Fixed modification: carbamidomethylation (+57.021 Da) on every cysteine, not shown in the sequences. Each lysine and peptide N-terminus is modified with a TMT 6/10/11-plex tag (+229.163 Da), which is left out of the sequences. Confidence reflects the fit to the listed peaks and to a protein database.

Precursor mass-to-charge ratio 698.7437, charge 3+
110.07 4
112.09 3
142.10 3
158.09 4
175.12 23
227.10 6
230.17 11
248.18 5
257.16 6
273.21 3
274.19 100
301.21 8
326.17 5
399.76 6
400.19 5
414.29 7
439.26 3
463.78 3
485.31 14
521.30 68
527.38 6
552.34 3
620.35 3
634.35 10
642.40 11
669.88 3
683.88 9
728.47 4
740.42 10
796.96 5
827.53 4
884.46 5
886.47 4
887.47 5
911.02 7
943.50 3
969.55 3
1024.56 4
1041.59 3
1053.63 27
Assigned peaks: 175.12 = y_1 | 274.19 = y_2 | 728.47 = y_6 | 827.53 = y_7 | 1053.63 = y_9 | 301.21 = b_1 | 414.29 = b_2 | 527.38 = b_3 | 642.40 = b_4 | 399.76 = b_5^2 | 463.78 = b_6^2 | 1041.59 = b_7 | 521.30 = b_7^2 | 634.35 = b_9^2 | 683.88 = b_10^2 | 740.42 = b_11^2 | 796.96 = b_12^2 | 911.02 = b_14^2 | 158.09 = y_1-17 | 257.16 = y_2-17 | 1024.56 = b_7-17 | 273.21 = a_1 | 227.10 = PE internal | 326.17 = PEV internal | 400.19 = DRQ internal | 439.26 = PEVL internal | 552.34 = PEVLL internal | 112.09 = imm. R-17 | 230.17 = tag ion
Interpretation: AILDRQDPEVLLIDVR (0.99)
Bond coverage: 13 of 15
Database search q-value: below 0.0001
Residues whose order the peaks leave open: P8-E9, I13-D14

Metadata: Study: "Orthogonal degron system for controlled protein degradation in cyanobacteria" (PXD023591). Derived from Synechococcus elongatus PCC 7942 = FACHB-805. Sample conditions: strain: PCC 7942; method: TMT labelling, nanoLC-MS/MS Q Exactive HF-X, HCD DDA; mixed conditions: uninduced, 2 h induced, 4 h induced degron system (3 replicates each). For digestion, trypsin was used.